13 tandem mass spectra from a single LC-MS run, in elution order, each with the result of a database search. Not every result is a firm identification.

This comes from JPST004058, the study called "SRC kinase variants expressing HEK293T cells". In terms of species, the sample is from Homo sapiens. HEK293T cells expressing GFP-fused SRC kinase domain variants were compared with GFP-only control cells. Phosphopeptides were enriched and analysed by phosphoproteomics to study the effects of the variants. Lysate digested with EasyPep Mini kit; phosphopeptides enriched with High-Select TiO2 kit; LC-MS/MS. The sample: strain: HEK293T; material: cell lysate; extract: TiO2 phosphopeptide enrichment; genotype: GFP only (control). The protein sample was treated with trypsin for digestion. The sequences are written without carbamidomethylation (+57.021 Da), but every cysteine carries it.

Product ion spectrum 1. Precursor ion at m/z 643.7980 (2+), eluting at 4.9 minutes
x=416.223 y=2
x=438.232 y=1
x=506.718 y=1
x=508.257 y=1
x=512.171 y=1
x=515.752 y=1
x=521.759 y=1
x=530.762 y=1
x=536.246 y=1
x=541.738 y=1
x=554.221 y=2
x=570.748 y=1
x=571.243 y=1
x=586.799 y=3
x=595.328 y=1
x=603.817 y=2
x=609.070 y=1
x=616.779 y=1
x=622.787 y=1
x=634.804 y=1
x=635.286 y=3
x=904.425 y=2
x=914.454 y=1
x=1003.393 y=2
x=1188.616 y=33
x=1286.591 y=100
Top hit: KRPS[+79.9663]EGNYQK
Est. probability: 90%
Precursor mass error: -0.1 ppm | Backbone bonds with an ion: 3 of 9 | Species: Homo sapiens
Assignments:
y3: 438.232
b8^2: 506.718
b9-H3PO4^2: 521.759
y9-H3PO4^2: 530.762
b9^2: 570.748
y9-NH3^2: 571.243
precursor-H2O^2: 634.804
precursor-NH3^2: 635.286
y8-H3PO4: 904.425
b8-H3PO4: 914.454
precursor: 1286.591

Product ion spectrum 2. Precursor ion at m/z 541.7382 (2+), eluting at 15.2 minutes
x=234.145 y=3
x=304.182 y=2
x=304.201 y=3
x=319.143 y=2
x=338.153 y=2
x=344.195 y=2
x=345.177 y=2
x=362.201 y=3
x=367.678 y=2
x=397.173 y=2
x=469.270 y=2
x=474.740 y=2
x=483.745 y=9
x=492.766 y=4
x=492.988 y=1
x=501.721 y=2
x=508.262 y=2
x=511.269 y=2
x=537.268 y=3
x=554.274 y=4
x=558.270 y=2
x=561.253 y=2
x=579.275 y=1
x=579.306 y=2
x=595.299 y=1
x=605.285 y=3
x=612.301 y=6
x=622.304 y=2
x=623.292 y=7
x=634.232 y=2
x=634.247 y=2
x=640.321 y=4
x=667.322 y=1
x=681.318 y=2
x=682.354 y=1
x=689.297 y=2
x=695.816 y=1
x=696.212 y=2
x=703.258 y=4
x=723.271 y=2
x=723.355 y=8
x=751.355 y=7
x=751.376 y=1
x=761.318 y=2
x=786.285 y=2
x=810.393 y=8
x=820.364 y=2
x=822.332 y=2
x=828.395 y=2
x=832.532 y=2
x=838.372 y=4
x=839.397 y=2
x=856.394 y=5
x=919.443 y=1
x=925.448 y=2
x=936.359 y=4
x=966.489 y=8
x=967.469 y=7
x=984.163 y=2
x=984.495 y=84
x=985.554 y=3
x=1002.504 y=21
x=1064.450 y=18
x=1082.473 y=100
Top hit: RFS[+79.9663]YSQSK
Est. probability: 75%
Other candidates: RFSYS[+79.9663]QSK [15%]
Localization is not certain.
Species: Homo sapiens
Assignments under the best match:
y2: 234.145
b2: 304.182
y3-H2O: 344.195
y3-NH3: 345.177
y3: 362.201
y5: 612.301
b5-H3PO4: 623.292
b4: 634.232
y6-H3PO4: 681.318
b5-H2O: 703.258
b6-H3PO4: 751.355
y7-H3PO4: 828.395
b7-H3PO4: 838.372
b7: 936.359
precursor: 1082.473

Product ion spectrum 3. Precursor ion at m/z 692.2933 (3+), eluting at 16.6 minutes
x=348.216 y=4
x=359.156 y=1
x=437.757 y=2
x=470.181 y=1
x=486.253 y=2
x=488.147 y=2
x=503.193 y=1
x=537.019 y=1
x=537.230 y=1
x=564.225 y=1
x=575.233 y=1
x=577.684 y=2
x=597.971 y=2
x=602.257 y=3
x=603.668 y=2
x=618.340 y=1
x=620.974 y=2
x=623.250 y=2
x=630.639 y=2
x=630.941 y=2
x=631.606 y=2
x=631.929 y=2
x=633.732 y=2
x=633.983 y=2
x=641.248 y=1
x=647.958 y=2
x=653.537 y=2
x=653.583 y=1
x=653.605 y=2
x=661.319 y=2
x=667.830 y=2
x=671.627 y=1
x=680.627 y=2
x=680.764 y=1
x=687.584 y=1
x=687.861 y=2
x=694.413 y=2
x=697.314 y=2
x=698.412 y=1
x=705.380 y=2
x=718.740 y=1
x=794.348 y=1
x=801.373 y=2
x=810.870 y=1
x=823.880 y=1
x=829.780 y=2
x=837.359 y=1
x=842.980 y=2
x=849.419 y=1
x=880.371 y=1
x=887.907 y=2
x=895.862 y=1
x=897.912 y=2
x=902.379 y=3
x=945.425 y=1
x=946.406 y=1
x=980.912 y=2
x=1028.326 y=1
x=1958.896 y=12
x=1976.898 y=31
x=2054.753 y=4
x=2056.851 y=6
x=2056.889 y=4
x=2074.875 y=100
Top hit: SPSSESS[+79.9663]PQHPT[+79.9663]PPARPR
Est. probability: 85%
Other candidates: something unlisted [15%]
Precursor mass error: -4.3 ppm | Backbone bonds with an ion: 6 of 17 | Species: Homo sapiens
Assignments:
b4: 359.156
b5-H2O: 470.181
y8^2: 486.253
b6: 575.233
y11-H3PO4^2: 618.340
y16^3: 630.941
y13^2: 794.348
y15^2: 902.379
y17-H3PO4^2: 945.425
precursor: 2074.875

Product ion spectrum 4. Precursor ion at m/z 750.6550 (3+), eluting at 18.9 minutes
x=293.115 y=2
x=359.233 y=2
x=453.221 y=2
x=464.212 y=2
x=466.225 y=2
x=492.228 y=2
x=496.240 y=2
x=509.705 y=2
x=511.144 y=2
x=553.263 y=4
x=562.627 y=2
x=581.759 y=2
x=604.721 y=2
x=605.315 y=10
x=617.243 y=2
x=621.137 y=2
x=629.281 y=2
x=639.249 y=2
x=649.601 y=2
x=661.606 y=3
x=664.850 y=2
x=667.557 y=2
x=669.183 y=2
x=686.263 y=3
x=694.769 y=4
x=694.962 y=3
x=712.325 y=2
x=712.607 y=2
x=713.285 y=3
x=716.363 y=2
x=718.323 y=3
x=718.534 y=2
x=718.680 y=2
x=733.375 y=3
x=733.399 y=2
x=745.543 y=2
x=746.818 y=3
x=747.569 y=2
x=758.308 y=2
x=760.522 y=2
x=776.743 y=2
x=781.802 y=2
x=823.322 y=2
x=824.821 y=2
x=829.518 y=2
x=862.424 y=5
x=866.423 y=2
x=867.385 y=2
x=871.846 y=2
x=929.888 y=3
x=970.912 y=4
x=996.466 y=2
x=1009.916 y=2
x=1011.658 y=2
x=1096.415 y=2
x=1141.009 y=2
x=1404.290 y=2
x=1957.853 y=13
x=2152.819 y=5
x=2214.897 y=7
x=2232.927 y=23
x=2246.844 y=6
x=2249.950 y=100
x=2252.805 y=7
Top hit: YEVS[+79.9663]KSENENQEQIEESK
Est. probability: 45%
Other candidates: YEVSKS[+79.9663]ENENQEQIEESK [45%]
Localization is not certain.
Species: Homo sapiens
Assignments under the best match:
b2: 293.115
y4: 492.228
b10-H3PO4^2: 581.759
y5: 605.315
b11-NH3^2: 686.263
b11^2: 694.769
y6: 733.375
b13^2: 823.322
y7: 862.424
y15^2: 929.888
y16-NH3^2: 970.912
y16: 1957.853
precursor: 2249.950

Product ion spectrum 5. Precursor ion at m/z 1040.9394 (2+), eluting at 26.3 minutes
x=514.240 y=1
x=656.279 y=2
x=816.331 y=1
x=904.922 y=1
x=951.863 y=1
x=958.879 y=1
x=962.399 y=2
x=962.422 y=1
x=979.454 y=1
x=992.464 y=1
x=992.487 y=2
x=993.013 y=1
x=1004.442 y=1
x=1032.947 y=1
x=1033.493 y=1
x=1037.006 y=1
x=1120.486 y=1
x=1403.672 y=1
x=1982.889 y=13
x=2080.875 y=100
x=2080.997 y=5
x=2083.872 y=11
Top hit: SSGSETEQVVDFS[+79.9663]DRETK
Est. probability: 40%
Other candidates: SSGSETEQVVDFSDRET[+79.9663]K [20%]; something unlisted [40%]
Localization is not certain.
Assignments under the best match:
y16-H3PO4^2: 904.922
b17-H2O^2: 958.879
y7: 962.399
y8-H3PO4: 979.454
b10: 1004.442
precursor: 2080.875

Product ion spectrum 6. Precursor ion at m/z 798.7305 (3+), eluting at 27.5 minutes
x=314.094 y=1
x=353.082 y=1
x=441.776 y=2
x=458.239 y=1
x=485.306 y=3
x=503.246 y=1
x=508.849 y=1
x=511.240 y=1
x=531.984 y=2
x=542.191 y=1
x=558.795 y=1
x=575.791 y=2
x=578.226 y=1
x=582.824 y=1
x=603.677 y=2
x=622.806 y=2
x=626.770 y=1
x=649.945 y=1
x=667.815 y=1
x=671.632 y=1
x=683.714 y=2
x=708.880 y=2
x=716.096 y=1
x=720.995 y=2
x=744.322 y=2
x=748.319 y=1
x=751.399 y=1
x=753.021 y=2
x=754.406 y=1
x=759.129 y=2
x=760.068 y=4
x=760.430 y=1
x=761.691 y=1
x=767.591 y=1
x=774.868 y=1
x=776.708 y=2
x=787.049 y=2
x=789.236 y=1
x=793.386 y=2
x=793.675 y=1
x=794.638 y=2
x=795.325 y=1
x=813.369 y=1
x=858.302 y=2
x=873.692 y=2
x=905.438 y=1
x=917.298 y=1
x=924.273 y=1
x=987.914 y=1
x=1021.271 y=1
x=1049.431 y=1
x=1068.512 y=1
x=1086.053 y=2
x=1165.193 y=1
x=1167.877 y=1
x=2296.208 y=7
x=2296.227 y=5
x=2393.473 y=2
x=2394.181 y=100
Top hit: KTEAELSQDLETS[+79.9663]PTAKPQIK
Est. probability: 50%
Other candidates: KTEAELSQDLET[+79.9663]SPTAKPQIK [10%]; something unlisted [40%]
Localization is not certain.
Assignments under the best match:
y8^2: 441.776
y4: 485.306
y10^2: 575.791
b11^2: 622.806
b13-NH3^2: 748.319
precursor: 2394.181

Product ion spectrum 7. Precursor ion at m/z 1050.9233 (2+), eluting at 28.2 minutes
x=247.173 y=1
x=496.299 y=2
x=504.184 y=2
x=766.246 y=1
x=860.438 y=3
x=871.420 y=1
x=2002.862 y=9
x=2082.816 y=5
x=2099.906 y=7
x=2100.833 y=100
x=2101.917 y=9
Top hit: DQMEGS[+79.9663]PNSSESFEHIAR
Est. probability: 20%
Other candidates: DQMEGSPNSSES[+79.9663]FEHIAR [15%]; DQMEGSPNSS[+79.9663]ESFEHIAR [10%]; DQMEGSPNS[+79.9663]SESFEHIAR [10%]; something unlisted [45%]
Localization is not certain.
Assignments under the best match:
y4: 496.299
b4: 504.184
precursor: 2100.833

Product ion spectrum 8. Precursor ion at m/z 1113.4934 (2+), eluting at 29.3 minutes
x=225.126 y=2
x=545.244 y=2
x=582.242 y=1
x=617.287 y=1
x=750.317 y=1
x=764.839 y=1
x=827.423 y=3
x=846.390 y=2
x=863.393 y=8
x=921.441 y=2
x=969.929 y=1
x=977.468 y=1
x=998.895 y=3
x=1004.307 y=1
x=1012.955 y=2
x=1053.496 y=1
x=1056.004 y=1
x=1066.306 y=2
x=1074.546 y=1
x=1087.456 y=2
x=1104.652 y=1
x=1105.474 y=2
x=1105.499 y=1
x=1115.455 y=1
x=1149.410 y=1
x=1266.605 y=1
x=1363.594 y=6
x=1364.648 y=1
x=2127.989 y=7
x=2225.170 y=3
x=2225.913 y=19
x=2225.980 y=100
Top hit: NSSQSLM[+15.9949]VPQSGS[+79.9663]PEPESIR
Est. probability: 45%
Other candidates: NSSQSLM[+15.9949]VPQS[+79.9663]GSPEPESIR [10%]; something unlisted [45%]
Localization is not certain.
Assignments under the best match:
b6: 617.287
y7: 827.423
b8: 863.393
y18^2: 1012.955
y12: 1363.594
precursor: 2225.980

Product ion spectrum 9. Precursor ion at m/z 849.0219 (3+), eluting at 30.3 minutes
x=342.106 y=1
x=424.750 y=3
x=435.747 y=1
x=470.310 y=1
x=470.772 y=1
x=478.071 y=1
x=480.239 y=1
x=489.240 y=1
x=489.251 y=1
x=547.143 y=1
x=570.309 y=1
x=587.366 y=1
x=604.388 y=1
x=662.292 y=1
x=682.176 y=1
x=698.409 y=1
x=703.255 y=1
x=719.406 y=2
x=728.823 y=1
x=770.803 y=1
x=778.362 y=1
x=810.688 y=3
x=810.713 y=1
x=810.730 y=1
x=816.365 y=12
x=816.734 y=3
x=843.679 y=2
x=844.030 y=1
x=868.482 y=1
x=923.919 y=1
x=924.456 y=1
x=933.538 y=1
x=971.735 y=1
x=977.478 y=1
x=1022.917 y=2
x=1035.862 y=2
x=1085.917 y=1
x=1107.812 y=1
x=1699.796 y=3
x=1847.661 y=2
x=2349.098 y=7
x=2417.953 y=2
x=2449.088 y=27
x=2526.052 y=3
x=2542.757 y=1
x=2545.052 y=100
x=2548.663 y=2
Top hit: KDIEVLS[+79.9663]EDTDY[+79.9663]EEDEVTKK
Est. probability: 25%
Other candidates: KDIEVLS[+79.9663]EDT[+79.9663]DYEEDEVTKK [20%]; KDIEVLSEDT[+79.9663]DY[+79.9663]EEDEVTKK [15%]; something unlisted [40%]
Localization is not certain.
Assignments under the best match:
y8-H2O^2: 480.239
y8^2: 489.240
b6: 698.409
y6: 719.406
precursor-H3PO4^3: 816.365
y8: 977.478
b16^2: 1035.862
y17-H2O^2: 1085.917
y14: 1847.661
precursor: 2545.052

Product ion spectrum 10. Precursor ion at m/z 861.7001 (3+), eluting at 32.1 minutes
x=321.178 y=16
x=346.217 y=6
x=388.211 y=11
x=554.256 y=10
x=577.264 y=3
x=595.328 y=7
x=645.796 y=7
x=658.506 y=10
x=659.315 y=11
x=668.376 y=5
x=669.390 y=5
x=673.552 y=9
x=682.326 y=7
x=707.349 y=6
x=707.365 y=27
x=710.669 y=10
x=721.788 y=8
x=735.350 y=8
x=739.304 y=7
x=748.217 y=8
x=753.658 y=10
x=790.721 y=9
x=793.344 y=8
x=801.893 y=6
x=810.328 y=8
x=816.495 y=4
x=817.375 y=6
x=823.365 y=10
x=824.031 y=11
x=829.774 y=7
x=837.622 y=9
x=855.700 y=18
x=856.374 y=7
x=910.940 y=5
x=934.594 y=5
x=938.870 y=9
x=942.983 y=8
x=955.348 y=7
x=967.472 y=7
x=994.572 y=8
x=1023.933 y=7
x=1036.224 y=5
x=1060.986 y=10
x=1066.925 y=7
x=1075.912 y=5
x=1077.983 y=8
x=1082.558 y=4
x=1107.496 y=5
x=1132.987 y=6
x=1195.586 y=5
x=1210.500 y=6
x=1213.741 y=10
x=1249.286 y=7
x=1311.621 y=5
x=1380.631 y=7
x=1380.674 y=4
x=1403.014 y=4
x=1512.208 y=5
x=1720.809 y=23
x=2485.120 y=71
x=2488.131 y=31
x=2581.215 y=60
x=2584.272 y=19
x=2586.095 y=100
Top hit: RHQDGLPYIDDS[+79.9663]PSSS[+79.9663]PHLSSK
Est. probability: 55%
Other candidates: RHQDGLPYIDDSPS[+79.9663]SS[+79.9663]PHLSSK [10%]; RHQDGLPYIDDSPSS[+79.9663]S[+79.9663]PHLSSK [10%]; RHQDGLPYIDDS[+79.9663]PSS[+79.9663]SPHLSSK [5%]; something unlisted [20%]
Localization is not certain.
Assignments under the best match:
y3: 321.178
y6: 668.376
b6: 707.365
b12^2: 739.304
y7-H2O: 817.375
precursor-H2O^3: 855.700
y16^2: 938.870
b8: 967.472
y18^2: 1023.933
b18-NH3^2: 1066.925
b10: 1195.586
b21-NH3^2: 1210.500

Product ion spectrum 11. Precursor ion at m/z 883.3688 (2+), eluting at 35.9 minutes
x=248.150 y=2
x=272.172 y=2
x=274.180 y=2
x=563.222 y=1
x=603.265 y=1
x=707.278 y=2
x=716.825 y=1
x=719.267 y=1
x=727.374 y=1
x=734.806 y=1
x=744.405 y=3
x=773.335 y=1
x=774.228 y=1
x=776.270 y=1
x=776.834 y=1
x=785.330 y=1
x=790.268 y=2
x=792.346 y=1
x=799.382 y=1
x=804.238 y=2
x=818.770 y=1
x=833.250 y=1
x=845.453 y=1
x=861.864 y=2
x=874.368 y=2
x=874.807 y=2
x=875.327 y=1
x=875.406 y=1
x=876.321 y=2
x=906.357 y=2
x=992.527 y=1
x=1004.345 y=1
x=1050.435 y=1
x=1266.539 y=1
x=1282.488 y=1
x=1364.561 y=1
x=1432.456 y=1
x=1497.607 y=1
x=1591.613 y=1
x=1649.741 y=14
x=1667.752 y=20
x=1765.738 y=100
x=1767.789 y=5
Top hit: HKSS[+79.9663]SS[+79.9663]FTPFIDPR
Est. probability: 25%
Other candidates: HKS[+79.9663]SSS[+79.9663]FTPFIDPR [20%]; HKSS[+79.9663]S[+79.9663]SFTPFIDPR [15%]; HKS[+79.9663]S[+79.9663]SSFTPFIDPR [10%]; something unlisted [30%]
Localization is not certain.
Assignments under the best match:
b2-H2O: 248.150
y2: 272.172
y11^2: 707.278
y6-NH3: 727.374
y6: 744.405
b6: 774.228
y7: 845.453
precursor-H2O^2: 874.368
y8: 992.527
b13: 1591.613
precursor: 1765.738

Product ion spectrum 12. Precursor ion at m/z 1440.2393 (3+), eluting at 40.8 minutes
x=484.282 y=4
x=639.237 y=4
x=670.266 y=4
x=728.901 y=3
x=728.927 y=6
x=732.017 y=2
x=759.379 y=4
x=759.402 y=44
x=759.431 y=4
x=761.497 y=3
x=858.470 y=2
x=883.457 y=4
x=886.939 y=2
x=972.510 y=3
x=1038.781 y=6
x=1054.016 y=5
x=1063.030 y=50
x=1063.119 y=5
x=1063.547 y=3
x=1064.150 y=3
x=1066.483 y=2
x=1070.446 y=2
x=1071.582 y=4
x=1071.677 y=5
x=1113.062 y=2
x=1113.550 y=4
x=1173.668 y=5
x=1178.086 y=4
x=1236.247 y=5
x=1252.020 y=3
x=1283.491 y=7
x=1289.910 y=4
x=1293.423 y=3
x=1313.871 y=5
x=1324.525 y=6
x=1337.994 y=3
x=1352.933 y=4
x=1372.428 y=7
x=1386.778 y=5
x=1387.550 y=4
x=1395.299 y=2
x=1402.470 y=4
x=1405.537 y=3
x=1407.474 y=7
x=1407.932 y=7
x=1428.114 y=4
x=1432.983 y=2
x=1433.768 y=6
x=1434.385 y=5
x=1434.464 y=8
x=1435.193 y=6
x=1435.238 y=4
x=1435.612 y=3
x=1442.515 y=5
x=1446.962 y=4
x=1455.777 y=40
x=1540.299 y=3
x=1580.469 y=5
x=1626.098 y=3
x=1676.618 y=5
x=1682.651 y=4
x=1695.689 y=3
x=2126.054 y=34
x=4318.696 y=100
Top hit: DETEY[+79.9663]EY[+79.9663]SGSEEEEEEVPEQEGEPSSIVNVPGESTLR
Est. probability: 25%
Other candidates: DETEY[+79.9663]EYS[+79.9663]GSEEEEEEVPEQEGEPSSIVNVPGESTLR [5%]; something unlisted [70%]
Localization is not certain.
Assignments under the best match:
internal PEQEGE: 670.266
y7: 759.402
y8: 858.470
y9: 972.510
y20-H2O^2: 1054.016
y20^2: 1063.030
y10: 1071.582
y26^2: 1435.193
y14: 1455.777
precursor: 4318.696

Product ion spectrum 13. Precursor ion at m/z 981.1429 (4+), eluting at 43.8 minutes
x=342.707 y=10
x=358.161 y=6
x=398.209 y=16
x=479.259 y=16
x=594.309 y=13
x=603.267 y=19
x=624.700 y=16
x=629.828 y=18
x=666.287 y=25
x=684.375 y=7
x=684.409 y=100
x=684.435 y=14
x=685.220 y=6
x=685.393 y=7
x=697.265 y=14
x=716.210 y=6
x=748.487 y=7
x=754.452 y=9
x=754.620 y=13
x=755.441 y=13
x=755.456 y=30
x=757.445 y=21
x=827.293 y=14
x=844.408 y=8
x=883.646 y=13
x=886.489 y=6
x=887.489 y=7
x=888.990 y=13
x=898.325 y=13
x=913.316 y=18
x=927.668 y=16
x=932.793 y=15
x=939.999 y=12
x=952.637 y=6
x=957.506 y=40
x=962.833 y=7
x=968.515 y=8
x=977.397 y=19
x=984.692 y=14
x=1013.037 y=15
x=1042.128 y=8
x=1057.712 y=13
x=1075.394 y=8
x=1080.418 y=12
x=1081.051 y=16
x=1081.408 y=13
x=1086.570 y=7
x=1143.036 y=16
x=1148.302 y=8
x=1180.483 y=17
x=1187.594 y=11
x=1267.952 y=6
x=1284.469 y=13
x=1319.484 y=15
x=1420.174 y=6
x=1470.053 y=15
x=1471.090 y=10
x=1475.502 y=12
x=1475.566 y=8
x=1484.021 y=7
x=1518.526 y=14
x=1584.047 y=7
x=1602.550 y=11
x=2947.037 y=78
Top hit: IDEPSTPY[+79.9663]HSMMGDDEDACSDTEATEAMAPDILAR
Est. probability: 55%
Other candidates: IDEPST[+79.9663]PYHSMMGDDEDACSDTEATEAMAPDILAR [15%]; IDEPSTPYHS[+79.9663]MMGDDEDACSDTEATEAMAPDILAR [10%]; IDEPS[+79.9663]TPYHSMMGDDEDACSDTEATEAMAPDILAR [10%]; something unlisted [10%]
Localization is not certain.
Species: Homo sapiens
Assignments under the best match:
y6^2: 342.707
b3: 358.161
y9^2: 479.259
y11^2: 594.309
y12^2: 629.828
y6: 684.409
y7: 755.441
y8: 886.489
y9: 957.506
y10: 1086.570
y11: 1187.594
b22^2: 1267.952
b27^2: 1518.526
b28^2: 1584.047
b26-H2O: 2947.037